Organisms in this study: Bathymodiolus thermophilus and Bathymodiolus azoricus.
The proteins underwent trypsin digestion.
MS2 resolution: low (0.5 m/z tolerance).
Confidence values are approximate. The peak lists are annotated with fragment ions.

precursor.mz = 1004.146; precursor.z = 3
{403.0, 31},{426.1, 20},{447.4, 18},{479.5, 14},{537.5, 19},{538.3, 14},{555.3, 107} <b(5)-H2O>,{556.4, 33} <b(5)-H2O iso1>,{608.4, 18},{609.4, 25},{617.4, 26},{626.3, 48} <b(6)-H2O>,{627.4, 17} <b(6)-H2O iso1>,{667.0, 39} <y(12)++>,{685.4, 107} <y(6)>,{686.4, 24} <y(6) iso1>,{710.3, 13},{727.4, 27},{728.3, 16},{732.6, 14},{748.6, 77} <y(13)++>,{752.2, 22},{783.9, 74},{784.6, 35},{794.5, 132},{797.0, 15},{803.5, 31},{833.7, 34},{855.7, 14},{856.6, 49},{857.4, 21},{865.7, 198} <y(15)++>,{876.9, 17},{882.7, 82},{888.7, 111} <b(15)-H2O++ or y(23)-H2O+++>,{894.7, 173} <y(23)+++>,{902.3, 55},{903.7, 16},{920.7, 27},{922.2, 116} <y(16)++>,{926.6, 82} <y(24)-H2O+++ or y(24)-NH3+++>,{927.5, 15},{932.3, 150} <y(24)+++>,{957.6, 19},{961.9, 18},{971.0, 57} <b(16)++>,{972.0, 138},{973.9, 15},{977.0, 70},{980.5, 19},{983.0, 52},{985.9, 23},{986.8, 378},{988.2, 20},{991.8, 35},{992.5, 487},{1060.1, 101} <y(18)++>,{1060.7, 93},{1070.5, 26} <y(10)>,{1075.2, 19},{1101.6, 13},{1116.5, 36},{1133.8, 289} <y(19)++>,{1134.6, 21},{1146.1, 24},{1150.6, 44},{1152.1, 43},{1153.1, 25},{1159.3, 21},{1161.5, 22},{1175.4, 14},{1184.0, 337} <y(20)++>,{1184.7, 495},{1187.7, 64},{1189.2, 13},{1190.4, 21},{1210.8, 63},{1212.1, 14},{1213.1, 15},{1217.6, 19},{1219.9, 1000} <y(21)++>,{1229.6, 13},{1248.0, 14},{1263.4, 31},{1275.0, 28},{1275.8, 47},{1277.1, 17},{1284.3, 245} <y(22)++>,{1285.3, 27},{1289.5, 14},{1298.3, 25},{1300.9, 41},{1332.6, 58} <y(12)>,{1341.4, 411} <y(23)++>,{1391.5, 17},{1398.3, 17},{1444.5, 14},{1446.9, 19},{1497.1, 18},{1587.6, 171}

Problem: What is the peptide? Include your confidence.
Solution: ESINEATM(ox)LYLYAYDM(ox)LGSKPENLGR, 99%

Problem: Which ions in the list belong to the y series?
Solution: y6, y10, y12, y13, y15, y16, y18, y19, y20, y21, y22, y23 and y24.

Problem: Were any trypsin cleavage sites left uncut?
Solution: Zero missed sites.